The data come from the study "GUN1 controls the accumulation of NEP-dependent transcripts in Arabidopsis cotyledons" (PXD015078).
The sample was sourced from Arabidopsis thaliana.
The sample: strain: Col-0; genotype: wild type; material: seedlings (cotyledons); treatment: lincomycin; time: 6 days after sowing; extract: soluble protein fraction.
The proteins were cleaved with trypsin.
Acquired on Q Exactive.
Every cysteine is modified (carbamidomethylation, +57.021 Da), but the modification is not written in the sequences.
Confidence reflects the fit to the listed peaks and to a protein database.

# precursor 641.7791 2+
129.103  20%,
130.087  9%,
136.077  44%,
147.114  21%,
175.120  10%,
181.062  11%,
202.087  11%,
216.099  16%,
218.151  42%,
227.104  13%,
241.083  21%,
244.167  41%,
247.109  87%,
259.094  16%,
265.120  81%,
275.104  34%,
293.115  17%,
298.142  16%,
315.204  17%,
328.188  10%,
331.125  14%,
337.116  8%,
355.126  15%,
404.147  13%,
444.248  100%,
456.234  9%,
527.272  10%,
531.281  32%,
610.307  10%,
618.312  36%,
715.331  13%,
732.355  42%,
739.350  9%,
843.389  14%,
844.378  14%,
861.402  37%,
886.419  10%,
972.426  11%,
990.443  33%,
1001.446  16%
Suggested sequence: EYEENSSPEAK
Est. probability: 99%
Mods: none; Molecular formula: C53H79N13O24; Monoisotopic mass: 1281.5361 Da; Cleavages seen: 8 of 10; Precursor neutral mass: 1281.544 Da; Stretches of unproven order: E1-Y2, P8-E9
Marked peaks: y1-H2O 129.103 | y1-NH3 130.087 | immonium Y 136.077 | y1 147.114 | y2 218.151 | int(PE) 227.104 | int(EE-H2O) 241.083 | int(EE) 259.094 | a2 265.120 | b2-H2O 275.104 | b2 293.115 | int(PEA) 298.142 | int(ENS) 331.125 | b3-H2O 404.147 | y4 444.248 | y5 531.281 | y6 618.312 | y7-NH3 715.331 | y7 732.355 | y8-H2O 843.389 | y8-NH3 844.378 | y8 861.402 | y9-H2O 972.426 | y9 990.443